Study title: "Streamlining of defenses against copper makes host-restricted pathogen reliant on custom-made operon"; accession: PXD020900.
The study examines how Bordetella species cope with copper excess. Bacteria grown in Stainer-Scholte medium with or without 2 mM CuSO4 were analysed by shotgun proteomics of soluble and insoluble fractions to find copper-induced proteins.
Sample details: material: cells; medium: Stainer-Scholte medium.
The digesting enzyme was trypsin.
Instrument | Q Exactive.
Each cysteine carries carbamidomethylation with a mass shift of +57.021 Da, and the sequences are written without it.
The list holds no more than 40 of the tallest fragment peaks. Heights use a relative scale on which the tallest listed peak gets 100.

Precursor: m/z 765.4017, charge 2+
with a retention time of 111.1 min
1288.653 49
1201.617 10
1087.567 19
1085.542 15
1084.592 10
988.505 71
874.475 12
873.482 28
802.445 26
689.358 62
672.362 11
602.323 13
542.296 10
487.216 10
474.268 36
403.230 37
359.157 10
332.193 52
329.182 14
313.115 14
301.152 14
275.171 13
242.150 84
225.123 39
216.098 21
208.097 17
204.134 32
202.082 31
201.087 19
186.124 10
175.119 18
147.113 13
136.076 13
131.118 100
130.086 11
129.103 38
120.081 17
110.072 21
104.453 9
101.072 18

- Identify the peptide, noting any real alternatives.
  LQSNVDALSQAAGAGK
Assignment confidence: near certain, 99%

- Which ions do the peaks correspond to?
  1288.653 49 y14
1201.617 10 y13
1087.567 19 y12
1085.542 15 unassigned
1084.592 10 unassigned
988.505 71 y11
874.475 12 unassigned
873.482 28 y10
802.445 26 y9
689.358 62 y8
672.362 11 unassigned
602.323 13 y7
542.296 10 b5
487.216 10 unassigned
474.268 36 y6
403.230 37 y5
359.157 10 unassigned
332.193 52 y4
329.182 14 b3
313.115 14 unassigned
301.152 14 internal SNV
275.171 13 y3
242.150 84 b2
225.123 39 b2-17
216.098 21 internal QS
208.097 17 unassigned
204.134 32 y2
202.082 31 internal SN
201.087 19 unassigned
186.124 10 y2-18
175.119 18 unassigned
147.113 13 y1
136.076 13 unassigned
131.118 100 unassigned
130.086 11 y1-17
129.103 38 y1-18
120.081 17 unassigned
110.072 21 unassigned
104.453 9 unassigned
101.072 18 Q immonium